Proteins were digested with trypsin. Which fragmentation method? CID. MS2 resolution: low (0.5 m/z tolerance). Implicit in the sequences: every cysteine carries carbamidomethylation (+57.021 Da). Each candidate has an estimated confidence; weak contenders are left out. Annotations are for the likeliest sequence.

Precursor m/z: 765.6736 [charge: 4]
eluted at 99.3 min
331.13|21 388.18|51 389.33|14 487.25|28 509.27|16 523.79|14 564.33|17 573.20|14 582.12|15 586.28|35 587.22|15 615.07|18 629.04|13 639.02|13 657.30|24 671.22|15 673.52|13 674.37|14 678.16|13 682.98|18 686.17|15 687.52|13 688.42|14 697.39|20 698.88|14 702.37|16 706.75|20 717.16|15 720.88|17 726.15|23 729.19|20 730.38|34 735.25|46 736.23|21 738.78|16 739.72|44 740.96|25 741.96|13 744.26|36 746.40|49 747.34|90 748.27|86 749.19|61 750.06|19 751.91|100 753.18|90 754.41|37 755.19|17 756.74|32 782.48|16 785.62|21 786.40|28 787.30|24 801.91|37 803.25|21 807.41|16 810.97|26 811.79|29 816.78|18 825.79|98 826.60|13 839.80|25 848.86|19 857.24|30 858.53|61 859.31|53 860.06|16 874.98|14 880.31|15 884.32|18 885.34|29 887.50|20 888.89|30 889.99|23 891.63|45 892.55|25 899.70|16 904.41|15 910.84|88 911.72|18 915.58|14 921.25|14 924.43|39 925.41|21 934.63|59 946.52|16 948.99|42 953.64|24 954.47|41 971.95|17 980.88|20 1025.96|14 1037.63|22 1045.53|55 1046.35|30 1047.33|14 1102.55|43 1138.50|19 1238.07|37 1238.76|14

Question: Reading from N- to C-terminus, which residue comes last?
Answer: Lysine, symbol K.

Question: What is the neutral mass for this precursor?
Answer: Neutral mass: 3058.665 Da; formula: (m/z − 1.00728) × 4.

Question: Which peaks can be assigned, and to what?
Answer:
- 331.13: y3
- 388.18: y4
- 487.25: y5
- 586.28: y6
- 657.30: y7
- 786.40: y8
- 857.24: y9
- 884.32: y18^2+
- 948.99: y19^2+
- 746.40: b15^2+
- 810.97: b16^2+
- 888.89: b18^2+
- 924.43: b19^2+
- 980.88: b20^2+
- 1045.53: b21^2+
- 1102.55: b22^2+
- 1238.07: b25^2+
- 730.38: b7-18
- 389.33: y4 iso1
- 587.22: y6 iso1

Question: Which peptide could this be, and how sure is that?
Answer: VTVTPHLGASTVEAQEGVAIEIAEAVVGALK
Chance of being right: 0.99

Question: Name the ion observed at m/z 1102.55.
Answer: mz=1102.55; ion=b22^2+; description=the first 22 residues (VTVTPHLGASTVEAQEGVAIEI), charge 2+